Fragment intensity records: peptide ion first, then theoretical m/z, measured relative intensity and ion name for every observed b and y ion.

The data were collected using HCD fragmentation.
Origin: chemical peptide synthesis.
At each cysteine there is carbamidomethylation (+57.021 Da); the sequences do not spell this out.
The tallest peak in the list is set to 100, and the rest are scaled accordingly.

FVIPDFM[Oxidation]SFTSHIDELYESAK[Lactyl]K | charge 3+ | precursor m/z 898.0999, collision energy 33
147.113 12 y1
247.144 100 b2
347.229 27 y2
360.228 5 b3
418.266 11 y3
505.298 18 y4
634.341 15 y5
702.854 4 y11^2
746.370 2 y12^2
796.894 3 y13^2
797.404 22 y6
910.488 8 y7
913.944 6 y15^2
987.462 6 y16^2
1029.979 6 b17^2
1039.531 7 y8
1060.996 5 y17^2
1118.509 3 y18^2
1154.558 20 y9
1167.036 22 y19^2
1267.642 14 y10
1404.701 10 y11
1491.733 7 y12
1592.780 8 y13
1739.849 2 y14
1826.881 3 y15

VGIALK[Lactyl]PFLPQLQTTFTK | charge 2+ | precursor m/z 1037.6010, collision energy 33
147.113 14 y1
270.181 25 b3
341.218 28 b4
454.302 16 b5
838.467 17 y7
1063.578 56 y9
1176.662 14 y10
1420.783 100 y12

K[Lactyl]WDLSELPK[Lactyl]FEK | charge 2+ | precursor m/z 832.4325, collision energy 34
147.113 10 y1
276.155 4 y2
387.203 30 b2
417.242 2 y6^2
423.224 23 y3
502.230 55 b3
615.314 2 b4
623.340 6 y4
720.393 100 y5
831.388 2 b6
833.477 62 y6
962.519 9 y7
1041.525 2 b8
1049.551 27 y8
1162.635 15 y9
1277.662 32 y10
1463.742 8 y11

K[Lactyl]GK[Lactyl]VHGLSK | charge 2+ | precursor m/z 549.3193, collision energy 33
147.113 38 y1
234.145 2 y2
258.145 13 b2
347.229 24 y3
404.250 65 y4
541.309 100 y5
557.329 2 b4
751.410 13 b6
951.526 6 b8

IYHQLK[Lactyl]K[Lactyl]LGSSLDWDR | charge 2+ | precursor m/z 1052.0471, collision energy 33
175.119 67 y1
290.146 8 y2
414.214 100 b3
476.225 86 y3
542.272 49 b4
591.252 6 y4
655.356 21 b5
704.336 7 y5
791.368 11 y6
855.472 24 b6
878.400 15 y7
913.973 31 y14^2
935.422 79 y8
1048.506 53 y9
1055.588 19 b7
1168.672 7 b8
1248.622 63 y10
1448.738 70 y11
1561.822 68 y12
1689.881 44 y13

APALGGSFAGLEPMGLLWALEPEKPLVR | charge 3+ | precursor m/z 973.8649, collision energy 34
169.097 59 b2
175.119 82 y1
240.134 46 b3
484.324 22 y4
612.419 21 y5
838.515 100 y7
942.504 30 b11
967.557 22 y8
1071.547 30 b12
1080.641 30 y9
1151.678 48 y10
1337.758 41 y11
1450.842 21 y12
1620.947 18 y14

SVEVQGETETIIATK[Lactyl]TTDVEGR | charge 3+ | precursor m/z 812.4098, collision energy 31
175.119 100 y1
181.095 10 y3^2
187.108 65 b2
232.140 37 y2
316.150 64 b3
361.183 22 y3
415.219 9 b4
460.251 52 y4
489.249 38 y8^2
539.772 13 y9^2
575.278 24 y5
575.291 24 y10^2
676.326 18 y6
688.375 22 y12^2
729.341 6 b7
777.374 90 y7
803.420 42 y14^2
880.452 7 b16^2
959.432 1 b9
977.490 45 y8
1060.479 5 b10
1060.540 41 y19^2
1078.537 57 y9
1149.575 60 y10
1173.563 9 b11
1262.659 19 y11
1286.647 2 b12
1476.790 6 y13
1706.881 4 y15

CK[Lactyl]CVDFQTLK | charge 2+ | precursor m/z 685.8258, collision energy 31
147.113 100 y1
260.197 10 y2
361.245 9 y3
489.303 4 y4
605.810 1 y9^2
636.372 7 y5
751.398 14 y6
850.467 9 y7

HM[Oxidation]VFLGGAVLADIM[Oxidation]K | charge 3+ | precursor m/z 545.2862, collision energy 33
147.113 7 y1
266.123 4 b4^2
285.102 16 b2
294.148 31 y2
322.665 7 b5^2
351.176 18 b6^2
353.694 6 y6^2
379.686 12 b7^2
384.170 14 b3
403.228 1 y7^2
407.232 20 y3
415.205 5 b8^2
522.259 27 y4
531.238 34 b4
593.296 73 y5
644.323 15 b5
701.344 8 b6
706.380 72 y6
758.365 68 b7
805.449 12 y7
829.403 100 b8
876.486 1 y8
928.471 29 b9
933.507 2 y9
990.529 3 y10

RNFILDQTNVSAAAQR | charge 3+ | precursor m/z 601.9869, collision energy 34
175.119 15 y1
266.156 2 b4^2
271.151 2 b2
303.178 4 y2
322.698 2 b5^2
374.215 10 y3
380.211 1 b6^2
418.220 10 b3
444.240 1 b7^2
445.252 22 y4
459.244 1 y9^2
494.764 4 b8^2
516.289 33 y5
523.273 3 y10^2
531.304 33 b4
551.786 1 b9^2
601.320 4 b10^2
603.321 100 y6
644.388 36 b5
680.354 1 b12^2
702.389 26 y7
751.392 1 b14^2
759.415 42 b6
767.405 1 y14^2
816.432 22 y8
887.473 22 b7
917.480 10 y9
988.521 8 b8
1045.538 1 y10
1102.564 20 b9
1160.565 1 y11
1201.632 1 b10

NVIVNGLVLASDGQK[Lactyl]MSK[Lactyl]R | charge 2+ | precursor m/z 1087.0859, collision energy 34
175.119 60 y1
214.119 100 b2
327.203 92 b3
426.271 14 b4
462.267 18 y3
597.336 19 b6
710.420 10 b7
978.504 74 y7
1093.531 23 y8
1180.563 78 y9
1251.600 94 y10
1364.684 92 y11
1463.752 68 y12
1633.858 24 y14
1747.901 39 y15
1846.969 21 y16

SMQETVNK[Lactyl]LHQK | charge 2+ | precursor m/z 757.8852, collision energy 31
147.113 42 y1
219.080 40 b2
275.171 38 y2
347.138 45 b3
412.230 100 y3
420.240 1 y6^2
469.775 3 y7^2
476.181 27 b4
520.298 10 y8^2
525.314 40 y4
552.274 2 b9^2
577.229 3 b5
584.820 6 y9^2
648.849 23 y10^2
676.297 1 b6
684.832 1 b11^2
714.369 43 y11^2
725.430 20 y5
790.340 1 b7
839.473 54 y6
938.542 48 y7
990.456 1 b8
1039.589 65 y8
1168.632 60 y9
1240.599 8 b10
1296.691 15 y10
1427.731 1 y11

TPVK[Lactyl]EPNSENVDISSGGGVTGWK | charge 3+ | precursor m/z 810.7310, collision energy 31
147.113 52 y1
199.108 8 b2
298.176 14 b3
333.192 15 y2
362.697 2 b6^2
390.214 24 y3
419.719 6 b7^2
424.717 1 y9^2
463.235 13 b8^2
468.233 5 y10^2
491.261 36 y4
498.292 27 b4
527.756 5 b9^2
582.288 6 y12^2
584.778 5 b10^2
590.330 2 y5
627.335 59 b5
634.312 28 b11^2
647.351 7 y6
688.844 2 y14^2
691.825 8 b12^2
704.373 27 y7
724.388 6 b6
748.367 3 b13^2
761.394 57 y8
791.883 2 b14^2
838.430 20 b7
848.426 38 y9
853.903 1 y17^2
920.932 1 b18^2
925.463 14 b8
935.458 100 y10
1054.505 25 b9
1163.569 35 y12
1168.548 25 b10
1262.638 5 y13
1267.616 6 b11
1376.680 1 y14
1382.643 18 b12
1495.728 1 b13

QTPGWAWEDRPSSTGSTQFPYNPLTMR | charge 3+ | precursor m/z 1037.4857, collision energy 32
175.119 15 y1
230.114 58 b2
306.159 3 y2
384.188 4 b4
407.207 16 y3
496.255 25 y8^2
520.291 2 y4
569.789 19 y9^2
570.267 25 b5
617.344 28 y5
641.304 3 b6
731.387 10 y6
749.839 5 b13^2
756.369 5 y13^2
800.363 3 b14^2
827.383 3 b7
872.390 20 b16^2
894.450 16 y7
922.914 4 b17^2
986.943 3 b18^2
991.503 100 y8
1020.502 57 y18^2
1078.016 19 y19^2
1138.571 28 y9
1142.537 26 y20^2
1190.535 3 b21^2
1227.554 15 b10
1235.576 23 y21^2
1266.630 8 y10
1271.095 62 y22^2
1364.135 10 y23^2
1392.645 7 y24^2
1441.172 81 y25^2
1491.696 3 y26^2
1498.671 4 b13
1599.719 3 b14
1612.779 2 y14
1844.820 4 b17